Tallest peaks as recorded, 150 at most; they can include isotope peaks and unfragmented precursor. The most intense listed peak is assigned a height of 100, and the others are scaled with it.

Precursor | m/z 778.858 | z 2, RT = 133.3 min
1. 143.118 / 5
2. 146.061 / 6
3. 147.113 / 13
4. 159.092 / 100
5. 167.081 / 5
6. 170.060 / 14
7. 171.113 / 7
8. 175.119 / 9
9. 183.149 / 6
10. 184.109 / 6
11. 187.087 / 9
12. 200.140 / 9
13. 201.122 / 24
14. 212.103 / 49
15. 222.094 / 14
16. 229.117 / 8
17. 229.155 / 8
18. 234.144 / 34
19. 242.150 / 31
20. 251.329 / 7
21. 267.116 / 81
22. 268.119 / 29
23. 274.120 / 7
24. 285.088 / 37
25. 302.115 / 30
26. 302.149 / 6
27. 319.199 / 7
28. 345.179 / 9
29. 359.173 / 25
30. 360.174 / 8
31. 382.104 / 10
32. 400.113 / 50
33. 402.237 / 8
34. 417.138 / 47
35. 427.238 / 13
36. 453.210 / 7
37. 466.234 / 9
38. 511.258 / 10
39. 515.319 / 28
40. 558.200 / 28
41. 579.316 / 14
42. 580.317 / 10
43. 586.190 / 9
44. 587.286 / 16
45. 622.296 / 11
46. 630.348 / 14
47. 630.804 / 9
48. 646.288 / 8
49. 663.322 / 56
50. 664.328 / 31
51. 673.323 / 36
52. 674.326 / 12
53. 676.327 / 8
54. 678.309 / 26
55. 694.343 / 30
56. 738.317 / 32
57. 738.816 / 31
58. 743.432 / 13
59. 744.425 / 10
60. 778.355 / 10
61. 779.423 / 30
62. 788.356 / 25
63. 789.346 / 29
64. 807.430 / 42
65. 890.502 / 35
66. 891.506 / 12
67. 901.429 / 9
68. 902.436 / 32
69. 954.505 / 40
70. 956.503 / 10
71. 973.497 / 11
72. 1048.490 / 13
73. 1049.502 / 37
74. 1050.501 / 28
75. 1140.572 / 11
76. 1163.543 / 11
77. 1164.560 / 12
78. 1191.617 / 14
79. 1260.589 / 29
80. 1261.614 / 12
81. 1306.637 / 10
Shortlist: {"WDDWFIDIM(+15.99)TAK": "secure, 99%"}
PTMs: oxidation on M9; Chemical formula: C73H101N15O21S; Monoisotopic mass: 1555.7017 Da; Matched intensity: 32%; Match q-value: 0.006; Source protein: Isocitrate dehydrogenase (NAD(+)) (MMINT_05170, R9T4M9); Residues: 245-256; Precursor neutral mass: 1555.701 Da; Peptide ends: one end was not made by the enzyme
Peak assignments:
| m/z | ion |
|---|---|
| 147.113 | y1 |
| 319.199 | y3 |
| 466.234 | y4 |
| 579.316 | y5 |
| 694.343 | y6 |
| 807.430 | y7 |
| 954.505 | y8 |
| 1140.572 | y9 |
| 302.115 | b2 |
| 417.138 | b3 |
| 200.140 | y2-H2O |
| 201.122 | y2-NH3 |
| 402.237 | y4-CH4SO |
| 515.319 | y5-CH4SO |
| 630.348 | y6-CH4SO |
| 676.327 | y6-H2O |
| 743.432 | y7-CH4SO |
| 890.502 | y8-CH4SO |
| 1306.637 | y11-CH4SO |
| 274.120 | a2 |
| 159.092 | Imm-W |
| 580.317 | y5 M+1 |
| 891.506 | y8-CH4SO M+1 |

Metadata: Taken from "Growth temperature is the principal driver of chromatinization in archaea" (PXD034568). The sample: organism: Methanomassiliicoccus luminyensis; strain: DSM 25720; material: cells; extract: whole cell extract; time: 10 days growth. Digestion: trypsin. MS/MS on Q Exactive, fragmentation by HCD.